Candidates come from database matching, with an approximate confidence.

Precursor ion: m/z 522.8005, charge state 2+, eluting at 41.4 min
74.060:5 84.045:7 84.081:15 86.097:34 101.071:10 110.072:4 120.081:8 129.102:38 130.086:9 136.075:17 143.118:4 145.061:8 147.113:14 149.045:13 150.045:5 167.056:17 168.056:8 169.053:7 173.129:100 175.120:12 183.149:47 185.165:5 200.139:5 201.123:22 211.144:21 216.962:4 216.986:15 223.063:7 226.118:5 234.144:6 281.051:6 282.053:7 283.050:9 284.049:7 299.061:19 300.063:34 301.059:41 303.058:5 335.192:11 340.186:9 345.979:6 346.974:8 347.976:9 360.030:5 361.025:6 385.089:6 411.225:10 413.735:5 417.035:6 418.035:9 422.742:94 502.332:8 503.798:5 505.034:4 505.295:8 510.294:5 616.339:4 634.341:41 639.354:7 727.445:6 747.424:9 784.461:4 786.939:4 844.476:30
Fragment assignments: 147.113 is y1+, 234.144 is y2+, 335.192 is y3+, 505.295 is y5+, 634.341 is y6+, 747.424 is y7+, 844.476 is y8+, 422.742 is y8++, 201.123 is b2+, 129.102 is y1-H2O+, 130.086 is y1-NH3+, 413.735 is y8-H2O++, 74.060 is a1+, 173.129 is a2+, 183.149 is internal-PI-CO, 211.144 is internal-PI, 340.186 is internal-PIE, 411.225 is internal-PIEA, 510.294 is internal-PIEAV, 84.045 is immonium E-H2O, 84.081 is immonium K-NH3, 86.097 is immonium L/I
Best hit: TVPIEAVTSK
Reliability: 99%
Formula: C46H81N11O16; Theoretical neutral mass: 1043.5863 Da; Precursor error: +0.2 ppm; Intensity explained: 59%; Protein's organism: Mus musculus; Observed mass: 1043.586 Da; Residues whose order the peaks leave open: T1-V2, A6-V7

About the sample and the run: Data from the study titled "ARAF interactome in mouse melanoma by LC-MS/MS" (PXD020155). The sample was obtained from Mus musculus. Conditions of this sample: strain: NRAS-mutated mouse melanoma cells; material: cultured melanoma cells; medium: HAM F-12 with 10% fetal bovine serum; extract: anti-ARAF immunoprecipitation, on-bead tryptic digest. Protease used: trypsin. The instrument was Q Exactive HF-X, and the fragmentation method was HCD.